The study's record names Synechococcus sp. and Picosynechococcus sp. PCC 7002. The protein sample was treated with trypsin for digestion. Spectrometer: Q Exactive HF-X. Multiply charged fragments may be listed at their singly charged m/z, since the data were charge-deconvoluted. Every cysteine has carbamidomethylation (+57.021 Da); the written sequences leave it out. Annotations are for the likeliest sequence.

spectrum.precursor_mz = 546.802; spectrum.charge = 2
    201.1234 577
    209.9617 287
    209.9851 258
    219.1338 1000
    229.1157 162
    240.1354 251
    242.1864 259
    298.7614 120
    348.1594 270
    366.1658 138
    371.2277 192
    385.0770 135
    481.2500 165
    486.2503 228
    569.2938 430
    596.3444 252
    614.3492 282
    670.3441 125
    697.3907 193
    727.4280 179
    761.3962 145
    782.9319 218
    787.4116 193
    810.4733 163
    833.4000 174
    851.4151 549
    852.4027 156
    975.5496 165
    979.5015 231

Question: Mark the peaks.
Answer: 219.1338 = y2; 366.1658 = y3; 851.4151 = y7; 979.5015 = y8; 242.1864 = b2; 371.2277 = b3; 614.3492 = b5; 727.4280 = b6; 201.1234 = y2-H2O; 348.1594 = y3-H2O; 787.4116 = y7-CH4SO; 833.4000 = y7-H2O; 481.2500 = y8-H2O^2; 596.3444 = b5-H2O; 810.4733 = b7-CH4SO; 229.1157 = int(DI)

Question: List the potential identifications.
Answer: {"IKEKDIM[+15.9949]TV": "99%"}